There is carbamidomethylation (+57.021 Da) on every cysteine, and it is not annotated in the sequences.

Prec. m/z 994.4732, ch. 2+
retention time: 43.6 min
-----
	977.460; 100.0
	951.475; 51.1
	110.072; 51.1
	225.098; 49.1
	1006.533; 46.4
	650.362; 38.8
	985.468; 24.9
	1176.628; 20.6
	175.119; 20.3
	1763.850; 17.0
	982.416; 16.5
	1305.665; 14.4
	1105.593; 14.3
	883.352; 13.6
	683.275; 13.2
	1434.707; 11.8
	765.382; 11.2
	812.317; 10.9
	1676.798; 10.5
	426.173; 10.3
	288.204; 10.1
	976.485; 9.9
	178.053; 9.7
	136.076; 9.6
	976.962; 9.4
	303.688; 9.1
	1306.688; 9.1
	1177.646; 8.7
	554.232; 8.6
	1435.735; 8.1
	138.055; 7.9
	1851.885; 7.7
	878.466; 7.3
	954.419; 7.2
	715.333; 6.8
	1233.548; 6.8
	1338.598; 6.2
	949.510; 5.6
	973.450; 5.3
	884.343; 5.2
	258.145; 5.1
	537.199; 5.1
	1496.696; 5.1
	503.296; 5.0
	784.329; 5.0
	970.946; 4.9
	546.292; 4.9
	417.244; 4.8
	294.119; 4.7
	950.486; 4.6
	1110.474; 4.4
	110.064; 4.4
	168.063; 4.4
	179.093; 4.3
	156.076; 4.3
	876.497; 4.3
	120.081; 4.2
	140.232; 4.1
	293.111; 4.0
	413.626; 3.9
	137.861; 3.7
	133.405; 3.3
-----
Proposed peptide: HSSNQEEAVGALDFTLNR
P(correct): 99%
PTMs: none
Elemental formula: C83H130N26O31
Calculated mass: 1986.9395 Da
Precursor error: -3.9 ppm
Share of listed intensity explained: 56%
Backbone bonds with an ion: 14 of 17
Source protein: Protein transport protein Sec16A (Sec16a, E9QAT4)
Position in protein: 1001-1018
Organism: Mus musculus
Neutral mass: 1986.932 Da
Order taken from the database: H1-S2, T15-N17
Peaks accounted for: 110.072 -> H immonium, 120.081 -> F immonium, 175.119 -> y1, 225.098 -> b2, 294.119 -> b3-H2O, 426.173 -> b4, 503.296 -> y4, 537.199 -> b5-NH3, 554.232 -> b5, 650.362 -> y5, 683.275 -> b6, 765.382 -> y6, 812.317 -> b7, 878.466 -> y7, 883.352 -> b8, 949.510 -> y8, 954.419 -> a9, 982.416 -> b9, 985.468 -> precursor-H2O^2+, 1006.533 -> y9, 1105.593 -> y10, 1110.474 -> b11, 1176.628 -> y11, 1305.665 -> y12, 1338.598 -> b13, 1434.707 -> y13, 1676.798 -> y15, 1763.850 -> y16

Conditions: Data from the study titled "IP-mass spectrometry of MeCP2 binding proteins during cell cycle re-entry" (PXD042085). The sample is from Mus musculus. Total protein (1 mg) immunoprecipitated overnight at 4 °C with anti-MeCP2 or IgG, captured on Dynabeads, then analysed by LC-MS/MS on a Q Exactive. Sample conditions: strain: NIH3T3; material: cells; time: 9 hours. Cleavage enzyme: trypsin. Acquisition instrument: Q Exactive.